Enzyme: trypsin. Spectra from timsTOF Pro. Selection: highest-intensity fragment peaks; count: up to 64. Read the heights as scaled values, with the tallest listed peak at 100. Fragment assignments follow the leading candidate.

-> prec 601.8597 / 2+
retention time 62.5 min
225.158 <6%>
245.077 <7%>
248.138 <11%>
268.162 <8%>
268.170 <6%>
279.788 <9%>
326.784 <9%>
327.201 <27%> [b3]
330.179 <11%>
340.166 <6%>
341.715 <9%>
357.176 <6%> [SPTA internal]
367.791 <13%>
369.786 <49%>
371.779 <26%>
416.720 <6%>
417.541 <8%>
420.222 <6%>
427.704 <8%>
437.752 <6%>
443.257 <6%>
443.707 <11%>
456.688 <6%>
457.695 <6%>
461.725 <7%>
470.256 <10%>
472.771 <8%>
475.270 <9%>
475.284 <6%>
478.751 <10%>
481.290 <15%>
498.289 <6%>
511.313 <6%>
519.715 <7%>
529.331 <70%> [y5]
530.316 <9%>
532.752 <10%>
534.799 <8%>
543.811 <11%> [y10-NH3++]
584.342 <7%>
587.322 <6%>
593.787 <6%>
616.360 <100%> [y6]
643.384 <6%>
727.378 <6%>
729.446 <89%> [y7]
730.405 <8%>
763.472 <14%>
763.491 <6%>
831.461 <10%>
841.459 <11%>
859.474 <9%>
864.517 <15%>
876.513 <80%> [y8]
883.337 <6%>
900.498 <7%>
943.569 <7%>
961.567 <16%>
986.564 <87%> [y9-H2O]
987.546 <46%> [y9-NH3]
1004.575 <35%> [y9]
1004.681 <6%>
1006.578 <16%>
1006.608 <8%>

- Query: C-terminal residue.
  K, that is, lysine.

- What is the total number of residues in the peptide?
  The peptide has 11 residues.

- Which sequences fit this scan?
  {"VVQFLSPTALK": "secure, 99%"}

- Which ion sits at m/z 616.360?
  The ion y6 gives the peak at m/z 616.360; it corresponds to the last 6 residues (SPTALK), charge 1+.